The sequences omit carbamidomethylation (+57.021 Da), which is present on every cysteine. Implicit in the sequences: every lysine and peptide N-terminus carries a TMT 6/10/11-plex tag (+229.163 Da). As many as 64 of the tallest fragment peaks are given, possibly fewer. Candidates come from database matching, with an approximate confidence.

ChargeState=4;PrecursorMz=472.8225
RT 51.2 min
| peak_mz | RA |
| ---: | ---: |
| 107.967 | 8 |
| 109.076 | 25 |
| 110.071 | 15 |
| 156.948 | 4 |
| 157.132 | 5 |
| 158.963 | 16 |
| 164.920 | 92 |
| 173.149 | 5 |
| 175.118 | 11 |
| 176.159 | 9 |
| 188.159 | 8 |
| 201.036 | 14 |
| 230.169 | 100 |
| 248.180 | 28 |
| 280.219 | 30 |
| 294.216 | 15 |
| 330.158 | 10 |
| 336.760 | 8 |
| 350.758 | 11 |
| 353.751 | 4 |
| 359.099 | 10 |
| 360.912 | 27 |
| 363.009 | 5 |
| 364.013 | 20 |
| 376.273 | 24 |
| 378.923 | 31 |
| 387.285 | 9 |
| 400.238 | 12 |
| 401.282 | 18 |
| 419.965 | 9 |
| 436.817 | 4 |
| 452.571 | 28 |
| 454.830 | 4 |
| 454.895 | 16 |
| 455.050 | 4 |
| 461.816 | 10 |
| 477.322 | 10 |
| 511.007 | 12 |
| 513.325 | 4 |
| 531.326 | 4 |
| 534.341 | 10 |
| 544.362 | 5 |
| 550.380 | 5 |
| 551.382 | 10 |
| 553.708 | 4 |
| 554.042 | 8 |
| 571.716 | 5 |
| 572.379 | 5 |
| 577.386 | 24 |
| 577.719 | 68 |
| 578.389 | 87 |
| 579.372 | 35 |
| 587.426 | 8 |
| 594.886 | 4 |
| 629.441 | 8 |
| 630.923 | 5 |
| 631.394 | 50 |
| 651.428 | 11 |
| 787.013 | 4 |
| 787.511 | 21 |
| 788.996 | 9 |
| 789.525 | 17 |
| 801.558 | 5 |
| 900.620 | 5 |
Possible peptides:
  KLTVKPGTK [0.99]
Modifications: only the fixed ones
Chemical formula: C76[13C]16H162N16[15N]4O20
Intensity explained: 27%
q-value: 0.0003
Observed mass: 1887.261 Da
Fragment assignments: 376.273 (y1+) | 477.322 (y2+) | 534.341 (y3+) | 631.394 (y4+) | 544.362 (y6++) | 594.886 (y7++) | 651.428 (y8++) | 587.426 (b1+) | 294.216 (b1++) | 350.758 (b2++) | 801.558 (b3+) | 401.282 (b3++) | 900.620 (b4+) | 629.441 (b5++) | 419.965 (b5+++) | 230.169 (tag ion)

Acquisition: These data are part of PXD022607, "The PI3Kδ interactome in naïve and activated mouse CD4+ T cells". The sample under study is from Mus musculus. The sample: material: CD4+ T cell blasts; extract: streptavidin affinity purification; mixed: p110δ-AviTag vs control pull-down, unstimulated vs TCR-stimulated. Peptides were produced with trypsin as the protease. Mass spectrometer: Q Exactive Plus. Fragmentation method: HCD.